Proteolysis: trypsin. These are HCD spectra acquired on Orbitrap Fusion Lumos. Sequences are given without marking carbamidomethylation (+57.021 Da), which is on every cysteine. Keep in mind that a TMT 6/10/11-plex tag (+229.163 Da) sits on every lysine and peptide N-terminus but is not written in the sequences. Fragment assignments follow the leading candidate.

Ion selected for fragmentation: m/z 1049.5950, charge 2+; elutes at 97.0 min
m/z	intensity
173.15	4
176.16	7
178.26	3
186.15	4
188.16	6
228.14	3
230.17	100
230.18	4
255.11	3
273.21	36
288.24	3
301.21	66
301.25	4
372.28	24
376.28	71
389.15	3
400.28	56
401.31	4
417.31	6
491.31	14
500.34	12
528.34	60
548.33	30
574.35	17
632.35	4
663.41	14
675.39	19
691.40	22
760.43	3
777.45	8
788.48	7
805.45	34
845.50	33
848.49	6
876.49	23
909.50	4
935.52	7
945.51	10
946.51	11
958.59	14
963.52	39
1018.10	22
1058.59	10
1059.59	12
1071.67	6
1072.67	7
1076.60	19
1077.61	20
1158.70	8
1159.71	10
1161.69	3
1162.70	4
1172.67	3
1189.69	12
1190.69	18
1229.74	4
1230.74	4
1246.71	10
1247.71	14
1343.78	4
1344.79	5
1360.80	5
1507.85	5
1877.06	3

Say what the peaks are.
228.14 [int(VQ)], 230.17 [tag ion], 273.21 [a1+], 301.21 [b1+], 372.28 [a2+], 376.28 [y1+], 400.28 [b2+], 491.31 [y2+], 500.34 [a3+], 528.34 [b3+], 574.35 [y3-CH4SO+], 663.41 [a4+], 675.39 [y4-CH4SO+], 691.40 [b4+], 777.45 [a5+], 788.48 [y5-CH4SO+], 805.45 [b5+], 845.50 [y6-CH4SO+], 848.49 [a6+], 876.49 [b6+], 909.50 [y6+], 935.52 [a7+], 945.51 [b7-H2O+], 946.51 [b7-H2O+ isotope], 958.59 [y7-CH4SO+], 963.52 [b7+], 1058.59 [b8-H2O+], 1059.59 [b8-H2O+ isotope], 1071.67 [y8-CH4SO+], 1072.67 [y8-CH4SO+ isotope], 1076.60 [b8+], 1077.61 [b8+ isotope], 1158.70 [y9-CH4SO+], 1159.71 [y9-CH4SO+ isotope], 1161.69 [a9+], 1162.70 [a9+ isotope], 1172.67 [b9-NH3+], 1189.69 [b9+], 1229.74 [y10-CH4SO+], 1230.74 [y10-CH4SO+ isotope], 1246.71 [b10+], 1247.71 [b10+ isotope], 1343.78 [y11-CH4SO+], 1344.79 [y11-CH4SO+ isotope]

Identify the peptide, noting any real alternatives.
AVQYNASLIGLTM[Oxidation]DK
Match probability: 0.99

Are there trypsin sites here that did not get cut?
There are none.